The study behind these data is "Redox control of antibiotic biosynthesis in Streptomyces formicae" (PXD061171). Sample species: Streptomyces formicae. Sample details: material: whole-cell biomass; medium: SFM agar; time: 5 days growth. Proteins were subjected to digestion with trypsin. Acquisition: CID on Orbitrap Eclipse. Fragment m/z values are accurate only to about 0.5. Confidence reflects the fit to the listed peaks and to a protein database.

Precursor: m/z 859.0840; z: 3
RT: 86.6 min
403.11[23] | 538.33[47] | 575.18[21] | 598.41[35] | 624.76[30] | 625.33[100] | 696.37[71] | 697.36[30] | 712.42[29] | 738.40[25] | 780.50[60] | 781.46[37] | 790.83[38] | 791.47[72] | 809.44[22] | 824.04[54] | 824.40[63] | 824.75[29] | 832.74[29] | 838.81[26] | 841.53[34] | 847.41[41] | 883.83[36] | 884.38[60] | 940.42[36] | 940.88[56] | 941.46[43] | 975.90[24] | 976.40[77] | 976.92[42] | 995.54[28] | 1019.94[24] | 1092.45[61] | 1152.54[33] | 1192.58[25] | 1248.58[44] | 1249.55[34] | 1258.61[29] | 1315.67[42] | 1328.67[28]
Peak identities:
  538.33 y4+
  625.33 y5+
  696.37 y6+
  809.44 y7+
  995.54 y9+
  1092.45 b7+
  575.18 b8++
  1248.58 b9+
  790.83 b12++
  884.38 b14++
  940.88 b15++
  976.40 b16++
  1019.94 b17++
  697.36 y6+ isotope
  1249.55 b9+ isotope
Plausible peptides:
1. [TMTpro]-GDWQEGDGVFNADAIASYTVR | 0.90
Chemical formula: C107[13C]7H168N28[15N]2O38
Precursor mass error: -0.4 ppm
Share of listed intensity explained: 43%
Protein's organism: Streptomyces formicae
Neutral mass: 2574.230 Da
Order not fixed by the main ion series: G1-D7, F10-A12, D13-A14, Y18-R21